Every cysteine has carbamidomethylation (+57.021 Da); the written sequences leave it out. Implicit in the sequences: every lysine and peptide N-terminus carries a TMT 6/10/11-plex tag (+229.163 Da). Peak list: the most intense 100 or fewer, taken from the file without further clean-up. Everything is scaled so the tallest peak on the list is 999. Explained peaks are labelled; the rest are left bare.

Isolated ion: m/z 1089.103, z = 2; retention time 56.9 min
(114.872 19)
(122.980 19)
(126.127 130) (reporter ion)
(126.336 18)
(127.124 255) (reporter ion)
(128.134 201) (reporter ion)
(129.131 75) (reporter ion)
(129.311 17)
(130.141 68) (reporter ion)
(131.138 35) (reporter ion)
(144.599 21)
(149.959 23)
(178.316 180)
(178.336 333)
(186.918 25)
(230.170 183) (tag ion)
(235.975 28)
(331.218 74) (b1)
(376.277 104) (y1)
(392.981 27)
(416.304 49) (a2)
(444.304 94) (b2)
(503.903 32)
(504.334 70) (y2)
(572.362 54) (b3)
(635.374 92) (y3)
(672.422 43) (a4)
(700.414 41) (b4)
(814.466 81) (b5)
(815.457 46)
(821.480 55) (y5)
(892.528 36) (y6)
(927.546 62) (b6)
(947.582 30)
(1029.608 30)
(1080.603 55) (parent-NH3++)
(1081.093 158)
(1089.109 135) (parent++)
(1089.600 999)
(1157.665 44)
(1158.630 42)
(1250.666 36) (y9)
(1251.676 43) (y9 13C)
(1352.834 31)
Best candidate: TIQQNITEQASVMQK [confident, 99%]
Elemental formula: C87[13C]8H163N23[15N]2O30S; Explained intensity: 49%; Taxon: Homo sapiens; Order not shown by the fragments: T7-Q9, S11-V12

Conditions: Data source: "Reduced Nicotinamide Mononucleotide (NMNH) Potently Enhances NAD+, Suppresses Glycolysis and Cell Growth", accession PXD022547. In terms of species, the sample is from Homo sapiens. Sample details: material: cultured cells. Proteins were cut into peptides with trypsin. MS2 spectra: HCD, acquired on Orbitrap Fusion Lumos.